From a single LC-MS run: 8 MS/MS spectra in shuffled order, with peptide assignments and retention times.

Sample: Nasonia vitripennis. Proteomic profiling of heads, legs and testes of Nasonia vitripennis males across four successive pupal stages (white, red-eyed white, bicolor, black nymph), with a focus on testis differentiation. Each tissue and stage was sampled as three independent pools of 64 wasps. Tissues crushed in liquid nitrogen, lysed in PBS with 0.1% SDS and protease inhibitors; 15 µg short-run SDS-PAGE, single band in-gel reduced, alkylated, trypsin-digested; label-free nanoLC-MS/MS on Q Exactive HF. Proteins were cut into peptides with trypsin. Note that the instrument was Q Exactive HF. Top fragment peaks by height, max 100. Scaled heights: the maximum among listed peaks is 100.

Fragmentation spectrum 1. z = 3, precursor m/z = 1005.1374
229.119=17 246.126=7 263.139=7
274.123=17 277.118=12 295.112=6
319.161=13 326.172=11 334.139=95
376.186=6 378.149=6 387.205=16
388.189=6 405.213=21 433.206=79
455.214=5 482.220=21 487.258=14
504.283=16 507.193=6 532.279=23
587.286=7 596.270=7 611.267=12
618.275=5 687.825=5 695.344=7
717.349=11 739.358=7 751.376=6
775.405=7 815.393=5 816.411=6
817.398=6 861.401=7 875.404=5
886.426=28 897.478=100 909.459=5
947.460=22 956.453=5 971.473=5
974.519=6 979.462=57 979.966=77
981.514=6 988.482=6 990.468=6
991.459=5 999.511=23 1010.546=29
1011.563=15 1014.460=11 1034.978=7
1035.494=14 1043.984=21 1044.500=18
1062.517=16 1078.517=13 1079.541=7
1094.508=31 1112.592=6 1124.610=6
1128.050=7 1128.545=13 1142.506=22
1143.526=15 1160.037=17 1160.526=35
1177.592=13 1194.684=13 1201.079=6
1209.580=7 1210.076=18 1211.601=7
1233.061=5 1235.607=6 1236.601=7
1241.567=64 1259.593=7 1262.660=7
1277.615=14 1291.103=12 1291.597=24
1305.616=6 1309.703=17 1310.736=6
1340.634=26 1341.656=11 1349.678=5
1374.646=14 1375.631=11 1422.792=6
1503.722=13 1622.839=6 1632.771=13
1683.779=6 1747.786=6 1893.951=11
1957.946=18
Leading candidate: GFEVVYMTEPIDEYVVQQM[+15.9949]KEYDGK (confidence 0.99)
Fragment matches: 319.161 y3, 326.172 internal PID, 334.139 b3, 376.186 internal FEV, 405.213 a4, 433.206 b4, 455.214 internal EPID, 482.220 y4, 504.283 a5, 532.279 b5, 611.267 y5, 618.275 internal PIDEY, 695.344 b6, 717.349 internal PIDEYV, 739.358 y6, 947.460 y16-CH4SO(2+), 979.462 y16(2+), 979.966 y16(2+) M+1, 1014.460 y8, 1034.978 y17-H2O(2+), 1043.984 y17(2+), 1062.517 y18-CH4SO(2+), 1078.517 y9-CH4SO, 1094.508 y18(2+), 1142.506 y9, 1160.037 y19(2+), 1177.592 y10-CH4SO, 1233.061 y20-NH3(2+), 1241.567 y10, 1291.103 y21(2+), 1291.597 y21(2+) M+1, 1340.634 y11, 1503.722 y12, 1632.771 y13, 1683.779 y14-CH4SO, 1747.786 y14, 1957.946 y16
Likely co-fragmented peptide: C[+57.0215]LIEALDAILPPSRPTDK [z=2] - 274.123 b2, 387.205 b3, 587.286 b5, 815.393 b7, 897.478 y8, 999.511 b9, 1194.684 y11, 1309.703 y12, 1422.792 y13
Eluted at 82.5 min

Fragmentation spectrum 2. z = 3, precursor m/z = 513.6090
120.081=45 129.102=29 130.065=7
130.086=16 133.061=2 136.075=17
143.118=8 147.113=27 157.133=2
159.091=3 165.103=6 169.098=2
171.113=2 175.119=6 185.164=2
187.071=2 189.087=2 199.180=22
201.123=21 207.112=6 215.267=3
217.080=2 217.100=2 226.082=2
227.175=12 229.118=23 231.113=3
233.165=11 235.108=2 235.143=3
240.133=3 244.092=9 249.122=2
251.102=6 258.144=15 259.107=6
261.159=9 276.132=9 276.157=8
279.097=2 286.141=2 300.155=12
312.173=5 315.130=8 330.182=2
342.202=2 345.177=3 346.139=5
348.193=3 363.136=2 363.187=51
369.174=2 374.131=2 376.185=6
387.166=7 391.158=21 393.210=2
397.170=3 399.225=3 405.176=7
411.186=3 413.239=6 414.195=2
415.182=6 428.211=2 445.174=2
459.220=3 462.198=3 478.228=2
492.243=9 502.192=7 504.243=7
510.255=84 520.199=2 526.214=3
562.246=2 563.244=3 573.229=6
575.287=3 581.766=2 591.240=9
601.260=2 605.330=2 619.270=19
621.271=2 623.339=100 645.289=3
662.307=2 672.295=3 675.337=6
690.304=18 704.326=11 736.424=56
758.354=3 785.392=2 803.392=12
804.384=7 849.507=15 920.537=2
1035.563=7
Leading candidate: VEFQDALILFSEK (confidence 0.99)
Fragment matches: 120.081 immonium F, 129.102 y1-H2O, 130.086 y1-NH3, 147.113 y1, 187.071 internal DA, 189.087 internal SE-CO, 199.180 internal LI-CO, 201.123 a2, 207.112 internal FS-CO, 217.080 internal SE, 227.175 internal LI, 229.118 b2, 233.165 internal LF-CO, 235.108 internal FS, 244.092 internal QD, 258.144 y2-H2O, 261.159 internal LF, 276.132 internal FQ, 276.157 y2, 300.155 internal DAL, 312.173 y5(2+), 315.130 internal QDA, 345.177 y3-H2O, 348.193 a3, 363.187 y3, 376.185 b3, 387.166 internal EFQ-H2O, 391.158 internal FQD, 405.176 internal EFQ, 413.239 internal DALI, 428.211 internal QDAL, 462.198 internal FQDA, 492.243 y4-H2O, 504.243 b4, 510.255 y4, 520.199 internal EFQD, 601.260 b5-H2O, 605.330 y5-H2O, 619.270 b5, 623.339 y5, 672.295 b6-H2O, 690.304 b6, 736.424 y6, 803.392 b7, 849.507 y7, 920.537 y8, 1035.563 y9
Eluted at 85.2 min

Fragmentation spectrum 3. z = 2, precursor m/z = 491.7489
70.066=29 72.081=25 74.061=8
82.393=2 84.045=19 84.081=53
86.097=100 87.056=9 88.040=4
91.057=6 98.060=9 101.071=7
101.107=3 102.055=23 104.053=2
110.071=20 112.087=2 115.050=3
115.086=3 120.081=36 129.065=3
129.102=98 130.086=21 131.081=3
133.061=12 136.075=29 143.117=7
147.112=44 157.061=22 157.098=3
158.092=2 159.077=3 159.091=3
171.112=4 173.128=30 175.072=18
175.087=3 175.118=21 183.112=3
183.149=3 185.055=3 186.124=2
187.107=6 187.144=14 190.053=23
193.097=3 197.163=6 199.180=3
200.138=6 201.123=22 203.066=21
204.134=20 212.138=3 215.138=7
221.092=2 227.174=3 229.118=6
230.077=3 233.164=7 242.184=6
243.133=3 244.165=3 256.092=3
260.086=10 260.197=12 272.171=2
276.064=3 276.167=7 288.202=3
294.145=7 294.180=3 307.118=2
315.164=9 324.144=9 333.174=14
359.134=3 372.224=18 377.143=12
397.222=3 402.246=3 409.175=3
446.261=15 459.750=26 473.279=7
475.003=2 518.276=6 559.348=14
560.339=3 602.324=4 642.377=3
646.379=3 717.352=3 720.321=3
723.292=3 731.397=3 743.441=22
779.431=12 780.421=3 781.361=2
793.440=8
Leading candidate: SDGYILEGK at M+1 (confidence 0.90); or [+42.0106]-M[+15.9949]FKEELK (confidence 0.05)
Another sequence also explains some of the peaks.
Fragment matches (first sequence): 84.045 immonium E-H2O, 84.081 immonium K-NH3, 86.097 immonium L/I, 88.040 immonium D, 101.107 immonium K, 102.055 immonium E, 129.102 y1-H2O, 130.086 y1-NH3, 136.075 immonium Y, 147.112 y1, 175.072 a2, 185.055 b2-H2O, 186.124 y2-H2O, 187.107 y2-NH3, 203.066 b2, 204.134 y2, 260.086 b3, 315.164 y3-H2O, 333.174 y3, 446.261 y4, 559.348 y5, 779.431 y7
Eluted at 37.0 min

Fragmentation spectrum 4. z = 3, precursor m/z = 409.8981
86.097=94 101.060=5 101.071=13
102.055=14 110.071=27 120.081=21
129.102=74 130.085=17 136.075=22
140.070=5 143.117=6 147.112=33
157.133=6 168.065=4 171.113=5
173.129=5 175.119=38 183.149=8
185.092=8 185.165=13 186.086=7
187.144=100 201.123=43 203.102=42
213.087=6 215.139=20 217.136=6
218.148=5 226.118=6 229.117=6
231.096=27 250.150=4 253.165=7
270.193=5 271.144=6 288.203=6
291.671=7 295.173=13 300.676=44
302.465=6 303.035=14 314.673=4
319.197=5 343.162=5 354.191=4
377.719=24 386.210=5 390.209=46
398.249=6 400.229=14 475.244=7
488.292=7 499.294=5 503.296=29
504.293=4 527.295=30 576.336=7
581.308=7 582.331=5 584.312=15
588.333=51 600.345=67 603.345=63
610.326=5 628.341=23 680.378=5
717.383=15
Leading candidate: LRQETPLTNR (confidence 0.99)
Fragment matches: 86.097 immonium L/I, 101.071 immonium Q, 102.055 immonium E, 175.119 y1, 253.165 b2-NH3, 270.193 b2, 291.671 y5-H2O(2+), 300.676 y5(2+), 314.673 b5(2+), 354.191 b6-H2O(2+), 390.209 y3, 398.249 b3, 499.294 a4, 503.296 y4, 527.295 b4, 582.331 y5-H2O, 600.345 y5, 610.326 b5-H2O, 628.341 b5
Eluted at 19.0 min

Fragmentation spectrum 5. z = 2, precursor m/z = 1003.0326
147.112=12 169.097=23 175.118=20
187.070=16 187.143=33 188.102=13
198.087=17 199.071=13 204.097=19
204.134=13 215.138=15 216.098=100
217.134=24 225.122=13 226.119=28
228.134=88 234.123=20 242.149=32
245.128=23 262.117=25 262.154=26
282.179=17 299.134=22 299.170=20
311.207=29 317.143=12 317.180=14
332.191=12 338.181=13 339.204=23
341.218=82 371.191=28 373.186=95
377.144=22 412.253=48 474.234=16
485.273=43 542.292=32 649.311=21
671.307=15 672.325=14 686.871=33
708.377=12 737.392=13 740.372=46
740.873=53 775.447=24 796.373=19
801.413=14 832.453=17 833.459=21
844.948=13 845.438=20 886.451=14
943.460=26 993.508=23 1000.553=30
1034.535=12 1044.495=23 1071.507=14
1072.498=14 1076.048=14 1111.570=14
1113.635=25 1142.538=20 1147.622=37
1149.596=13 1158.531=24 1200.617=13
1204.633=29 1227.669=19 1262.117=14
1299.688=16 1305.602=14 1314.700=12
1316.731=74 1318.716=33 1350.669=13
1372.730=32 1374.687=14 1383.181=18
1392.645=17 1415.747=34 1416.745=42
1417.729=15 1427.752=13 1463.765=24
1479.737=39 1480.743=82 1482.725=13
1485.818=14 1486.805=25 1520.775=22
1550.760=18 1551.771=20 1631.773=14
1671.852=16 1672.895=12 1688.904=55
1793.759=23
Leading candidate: NTTPFQPLLHSNLGPAINA (confidence 0.99)
Fragment matches: 187.070 y2-NH3, 188.102 a2, 198.087 b2-H2O, 199.071 b2-NH3, 204.097 y2, 216.098 b2, 226.119 internal GPA, 282.179 internal PAI, 299.134 b3-H2O, 299.170 y3-H2O, 317.143 b3, 317.180 y3, 338.181 internal LHS, 339.204 internal QPL, 371.191 y4-NH3, 373.186 internal PFQ, 474.234 internal TPFQ, 485.273 y5, 542.292 y6, 671.307 b6-H2O, 844.948 b16(2+), 993.508 y10, 1149.596 b10, 1299.688 y13-NH3, 1316.731 y13, 1350.669 b12, 1427.752 y14-NH3, 1463.765 b13, 1520.775 b14, 1671.852 b16-NH3, 1688.904 b16
Eluted at 79.5 min

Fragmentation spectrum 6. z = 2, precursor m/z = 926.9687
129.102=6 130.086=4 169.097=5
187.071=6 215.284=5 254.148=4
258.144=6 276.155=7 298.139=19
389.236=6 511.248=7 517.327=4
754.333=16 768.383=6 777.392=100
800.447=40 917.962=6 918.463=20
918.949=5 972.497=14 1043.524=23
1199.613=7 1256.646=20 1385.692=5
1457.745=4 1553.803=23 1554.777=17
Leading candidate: EGIPAEGGVAGDGPEKIEK (confidence 0.99)
Fragment matches: 129.102 y1-H2O, 130.086 y1-NH3, 169.097 internal PA, 187.071 b2, 258.144 y2-H2O, 276.155 y2, 298.139 internal PAE, 389.236 y3, 511.248 internal PAEGGV, 517.327 y4, 768.383 y16-H2O(2+), 777.392 y16(2+), 800.447 y7, 917.962 p-H2O(2+), 918.463 p-NH3(2+), 972.497 y9, 1043.524 y10, 1199.613 y12, 1256.646 y13, 1385.692 y14, 1553.803 y16
Eluted at 37.9 min

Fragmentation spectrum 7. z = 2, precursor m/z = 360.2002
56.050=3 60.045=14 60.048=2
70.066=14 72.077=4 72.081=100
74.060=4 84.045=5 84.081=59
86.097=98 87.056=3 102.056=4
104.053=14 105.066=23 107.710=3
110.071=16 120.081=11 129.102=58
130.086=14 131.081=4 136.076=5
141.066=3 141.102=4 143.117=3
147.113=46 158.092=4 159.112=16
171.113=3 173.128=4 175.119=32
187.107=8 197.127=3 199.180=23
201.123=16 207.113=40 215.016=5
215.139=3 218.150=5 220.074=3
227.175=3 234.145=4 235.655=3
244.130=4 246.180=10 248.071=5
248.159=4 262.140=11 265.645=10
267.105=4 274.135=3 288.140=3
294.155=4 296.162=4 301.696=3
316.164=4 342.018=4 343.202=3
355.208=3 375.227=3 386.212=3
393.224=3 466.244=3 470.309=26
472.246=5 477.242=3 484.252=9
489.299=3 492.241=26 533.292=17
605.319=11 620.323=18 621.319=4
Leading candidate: VSSALDK (confidence 0.98)
Fragment matches: 60.045 immonium S, 72.081 immonium V, 84.081 immonium K-NH3, 86.097 immonium L/I, 129.102 y1-H2O, 130.086 y1-NH3, 147.113 y1, 159.112 a2, 187.107 b2, 244.130 y2-H2O, 262.140 y2, 274.135 b3, 375.227 y3, 533.292 y5, 620.323 y6
Eluted at 12.1 min

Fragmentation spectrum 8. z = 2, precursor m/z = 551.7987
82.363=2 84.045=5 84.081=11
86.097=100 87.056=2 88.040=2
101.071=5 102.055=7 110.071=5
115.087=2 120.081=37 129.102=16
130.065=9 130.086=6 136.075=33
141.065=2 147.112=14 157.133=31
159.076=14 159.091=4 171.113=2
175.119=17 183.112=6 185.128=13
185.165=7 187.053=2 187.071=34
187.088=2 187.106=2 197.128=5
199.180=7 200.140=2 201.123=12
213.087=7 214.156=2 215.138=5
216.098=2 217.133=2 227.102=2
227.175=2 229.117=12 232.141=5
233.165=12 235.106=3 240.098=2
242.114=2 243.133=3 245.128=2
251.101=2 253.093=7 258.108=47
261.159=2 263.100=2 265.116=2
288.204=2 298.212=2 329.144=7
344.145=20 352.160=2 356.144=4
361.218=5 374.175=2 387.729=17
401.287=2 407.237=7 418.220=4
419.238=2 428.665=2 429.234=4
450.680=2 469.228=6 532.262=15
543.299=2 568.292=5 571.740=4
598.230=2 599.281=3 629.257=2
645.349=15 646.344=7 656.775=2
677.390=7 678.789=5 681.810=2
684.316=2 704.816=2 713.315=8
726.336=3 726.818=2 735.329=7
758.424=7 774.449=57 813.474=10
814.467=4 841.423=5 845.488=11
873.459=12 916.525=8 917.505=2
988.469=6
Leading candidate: DAAAPFEILR (confidence 0.99)
Fragment matches: 84.045 immonium E-H2O, 86.097 immonium L/I, 88.040 a1, 102.055 immonium E, 120.081 immonium F, 159.076 a2, 175.119 y1, 187.071 b2, 199.180 internal IL-CO, 215.138 internal EI-CO, 217.133 internal PF-CO, 227.175 internal IL, 240.098 b3-H2O, 243.133 internal EI, 245.128 internal PF, 258.108 b3, 288.204 y2, 329.144 b4, 387.729 y6(2+), 401.287 y3, 677.390 y5, 774.449 y6, 845.488 y7, 916.525 y8
Eluted at 76.1 min